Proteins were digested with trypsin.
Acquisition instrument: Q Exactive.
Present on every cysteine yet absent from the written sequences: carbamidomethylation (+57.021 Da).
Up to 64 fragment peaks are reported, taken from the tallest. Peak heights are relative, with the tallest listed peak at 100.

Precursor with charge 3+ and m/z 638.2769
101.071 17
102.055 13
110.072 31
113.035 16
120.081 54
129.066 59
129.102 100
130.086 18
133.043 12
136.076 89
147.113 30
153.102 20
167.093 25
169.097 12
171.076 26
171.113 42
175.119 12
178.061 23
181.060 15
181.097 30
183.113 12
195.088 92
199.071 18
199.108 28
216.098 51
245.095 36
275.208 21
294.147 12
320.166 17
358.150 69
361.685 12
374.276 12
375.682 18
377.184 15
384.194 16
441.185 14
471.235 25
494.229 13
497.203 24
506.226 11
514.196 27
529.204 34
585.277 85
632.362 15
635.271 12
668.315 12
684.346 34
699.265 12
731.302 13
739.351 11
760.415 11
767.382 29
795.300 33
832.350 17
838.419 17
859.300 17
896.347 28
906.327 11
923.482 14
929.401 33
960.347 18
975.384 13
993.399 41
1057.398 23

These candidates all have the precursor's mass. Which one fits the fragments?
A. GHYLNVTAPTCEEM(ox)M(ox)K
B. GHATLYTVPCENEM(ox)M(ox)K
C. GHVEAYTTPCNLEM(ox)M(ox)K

A.

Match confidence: 0.99
Labelled peaks:
m/z 129.102: y1-H2O
m/z 195.088: b2
m/z 136.076: imm. Y
m/z 585.277: b5
m/z 358.150: b3
m/z 171.113: int PT-CO
m/z 993.399: y8-CH4SO
m/z 529.204: y8++
m/z 684.346: b6
m/z 795.300: y6-CH4SO
m/z 110.072: imm. H
m/z 181.097: int PT-H2O
m/z 147.113: y1
m/z 767.382: b7-H2O
m/z 896.347: y7-CH4SO
m/z 199.108: int PT
m/z 471.235: b4
m/z 167.093: a2
m/z 497.203: y8-CH4SO++
m/z 1057.398: y8
m/z 130.086: y1-NH3
m/z 960.347: y7
m/z 859.300: y6
m/z 838.419: b8-H2O
m/z 384.194: b7-H2O++
m/z 377.184: y3-CH4SO
m/z 441.185: y3
m/z 102.055: imm. E
m/z 635.271: y5-CH4SO
m/z 699.265: y5
m/z 294.147: y2
m/z 169.097: int AP
m/z 133.043: imm. C(cam)
m/z 506.226: y4-CH4SO